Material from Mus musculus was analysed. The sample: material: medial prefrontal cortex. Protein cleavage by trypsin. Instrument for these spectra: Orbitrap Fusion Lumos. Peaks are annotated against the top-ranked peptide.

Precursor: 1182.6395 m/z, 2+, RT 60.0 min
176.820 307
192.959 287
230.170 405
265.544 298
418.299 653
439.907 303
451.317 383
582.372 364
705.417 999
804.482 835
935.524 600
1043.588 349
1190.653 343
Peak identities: 418.299 -> b1, 451.317 -> y1, 582.372 -> y2, 705.417 -> b4, 804.482 -> b5, 935.524 -> b6
Best candidate: [+304.2071]-ISAEVMWSLFAQDMK[+304.2071]
Estimated confidence: 0.90
Modified residues: a TMTpro tag on the N-terminus and a TMTpro tag on K15 | Molecular formula: C95[13C]14H172N20[15N]4O29S2 | Calculated monoisotopic mass: 2363.2515 Da | Species: Mus musculus | Measured neutral mass: 2363.264 Da | Order not shown by the fragments: S2-E4, W7-D13